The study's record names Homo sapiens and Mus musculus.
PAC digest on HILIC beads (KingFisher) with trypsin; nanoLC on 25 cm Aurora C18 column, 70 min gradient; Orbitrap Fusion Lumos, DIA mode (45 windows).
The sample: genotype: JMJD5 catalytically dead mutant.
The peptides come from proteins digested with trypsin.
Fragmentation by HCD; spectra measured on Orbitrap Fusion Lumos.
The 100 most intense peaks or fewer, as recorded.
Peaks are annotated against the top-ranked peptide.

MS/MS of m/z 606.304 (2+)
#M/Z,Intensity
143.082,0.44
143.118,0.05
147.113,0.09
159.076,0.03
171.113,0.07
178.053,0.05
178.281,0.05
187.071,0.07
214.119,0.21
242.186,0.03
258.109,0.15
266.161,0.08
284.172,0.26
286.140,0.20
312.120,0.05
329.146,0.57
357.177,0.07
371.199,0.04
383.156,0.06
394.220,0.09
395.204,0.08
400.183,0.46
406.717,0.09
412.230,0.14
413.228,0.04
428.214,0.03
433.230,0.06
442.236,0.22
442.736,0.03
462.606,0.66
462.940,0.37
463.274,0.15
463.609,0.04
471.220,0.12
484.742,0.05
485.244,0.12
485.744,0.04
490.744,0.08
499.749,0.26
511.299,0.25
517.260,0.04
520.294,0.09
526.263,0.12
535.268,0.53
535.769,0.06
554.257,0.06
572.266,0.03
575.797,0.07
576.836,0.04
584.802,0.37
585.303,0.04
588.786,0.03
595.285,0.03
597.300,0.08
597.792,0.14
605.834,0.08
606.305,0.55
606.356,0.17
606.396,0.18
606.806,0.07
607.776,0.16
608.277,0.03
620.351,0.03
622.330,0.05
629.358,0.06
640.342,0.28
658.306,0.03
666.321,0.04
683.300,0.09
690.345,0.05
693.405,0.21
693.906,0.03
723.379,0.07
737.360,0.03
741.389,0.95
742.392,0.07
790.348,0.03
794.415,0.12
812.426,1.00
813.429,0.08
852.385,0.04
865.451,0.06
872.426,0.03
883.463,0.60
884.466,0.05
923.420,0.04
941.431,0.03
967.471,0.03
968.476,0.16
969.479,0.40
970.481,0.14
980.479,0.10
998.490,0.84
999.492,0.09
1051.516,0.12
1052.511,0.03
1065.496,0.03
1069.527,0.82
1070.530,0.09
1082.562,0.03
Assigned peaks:
- b1+, 143.082
- y1+, 147.113
- internal AD-CO, 159.076
- internal AD, 187.071
- b2+, 214.119
- internal ADA, 258.109
- y2-H2O+, 266.161
- y2+, 284.172
- b3+, 329.146
- internal EVQ, 357.177
- y6++, 371.199
- y3-H2O+, 394.220
- y3-NH3+, 395.204
- b4+, 400.183
- y7++, 406.717
- y3+, 412.230
- y8-H2O++, 433.230
- y8++, 442.236
- y8++ isotope, 442.736
- b5+, 471.220
- y9-H2O++, 490.744
- y9++, 499.749
- y4+, 511.299
- y10-H2O++, 526.263
- y10++, 535.268
- y10++ isotope, 535.769
- b6-H2O+, 554.257
- b6+, 572.266
- prec-H2O++, 597.300
- prec-NH3++, 597.792
- prec++, 606.305
- prec++ isotope, 606.806
- y5-H2O+, 622.330
- y5+, 640.342
- b7-H2O+, 683.300
- y6-H2O+, 723.379
- y6+, 741.389
- y6+ isotope, 742.392
- y7-H2O+, 794.415
- y7+, 812.426
- y7+ isotope, 813.429
- y8-H2O+, 865.451
- y8+, 883.463
- y8+ isotope, 884.466
- y9-H2O+, 980.479
- y9+, 998.490
- y9+ isotope, 999.492
- y10-H2O+, 1051.516
- y10-H2O+ isotope, 1052.511
- b10+, 1065.496
- y10+, 1069.527
- y10+ isotope, 1070.530
Potential peptides:
- (+43.01)-VADAATEVQHK (90%)
Mods: carbamylation on the N-terminus; Elemental formula: C50H82N16O19; Theoretical neutral mass: 1210.5942 Da; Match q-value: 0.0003; Protein match: Centrosomal protein of 170 kDa (CEP170, Q5SW79); Protein positions: 143-153; Organism: Homo sapiens; Measured neutral mass: 1210.593 Da